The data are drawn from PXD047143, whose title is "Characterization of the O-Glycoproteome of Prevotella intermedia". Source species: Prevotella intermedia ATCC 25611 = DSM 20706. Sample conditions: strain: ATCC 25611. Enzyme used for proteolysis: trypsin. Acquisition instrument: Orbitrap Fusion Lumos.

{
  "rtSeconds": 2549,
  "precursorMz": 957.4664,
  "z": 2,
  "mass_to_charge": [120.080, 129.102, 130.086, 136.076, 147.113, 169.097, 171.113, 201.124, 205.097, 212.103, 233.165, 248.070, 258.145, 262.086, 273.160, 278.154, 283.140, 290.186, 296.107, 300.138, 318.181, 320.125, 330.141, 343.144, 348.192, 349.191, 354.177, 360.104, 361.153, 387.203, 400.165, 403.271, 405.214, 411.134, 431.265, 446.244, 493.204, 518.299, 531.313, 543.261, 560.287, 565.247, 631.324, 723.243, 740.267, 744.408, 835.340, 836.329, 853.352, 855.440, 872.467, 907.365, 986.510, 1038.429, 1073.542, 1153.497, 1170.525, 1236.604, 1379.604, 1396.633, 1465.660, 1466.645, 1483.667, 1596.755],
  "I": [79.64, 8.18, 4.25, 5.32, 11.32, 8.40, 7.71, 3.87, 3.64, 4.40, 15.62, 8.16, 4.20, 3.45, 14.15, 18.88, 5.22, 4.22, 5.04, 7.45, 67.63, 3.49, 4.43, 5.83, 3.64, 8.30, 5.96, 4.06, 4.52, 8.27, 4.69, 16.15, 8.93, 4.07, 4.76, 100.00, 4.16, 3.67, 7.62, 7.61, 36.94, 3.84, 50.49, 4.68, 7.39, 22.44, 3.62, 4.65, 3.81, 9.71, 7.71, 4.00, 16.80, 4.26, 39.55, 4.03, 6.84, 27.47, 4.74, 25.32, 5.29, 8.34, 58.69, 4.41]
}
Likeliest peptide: LGFISC(cam)YSNQIANPAMK (confident)
Theoretical neutral mass: 1912.9175 Da | Precursor mass error: +0.4 ppm | Intensity explained: 88% | Bond coverage: 15 of 16 | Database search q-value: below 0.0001 | Neutral mass: 1912.918 Da
Peak annotations: imm F = 120.08, y1-H2O = 129.10, y1-NH3 = 130.09, imm Y = 136.08, y1 = 147.11, internal-PA = 169.10, b2 = 171.11, internal-IS = 201.12, internal-GF = 205.10, internal-NP = 212.10, internal-SC(cam) = 248.07, y2 = 278.15, internal-ANP = 283.14, a3 = 290.19, internal-PAM = 300.14, b3 = 318.18, internal-SNQ = 330.14, internal-ISC(cam)-H2O = 343.14, internal-FIS = 348.19, y3 = 349.19, internal-ANPA = 354.18, internal-ISC(cam) = 361.15, a4 = 403.27, internal-GFIS = 405.21, internal-SC(cam)Y = 411.13, b4 = 431.27, y4 = 446.24, internal-YSNQ = 493.20, b5 = 518.30, y5-NH3 = 543.26, y5 = 560.29, y6 = 631.32, y7 = 744.41, y8-NH3 = 855.44, y8 = 872.47, y9 = 986.51, y10 = 1073.54, b10-NH3 = 1153.50, b10 = 1170.53, y11 = 1236.60, y12-NH3 = 1379.60, y12 = 1396.63, y13-H2O = 1465.66, y13-NH3 = 1466.65, y13 = 1483.67, y14 = 1596.76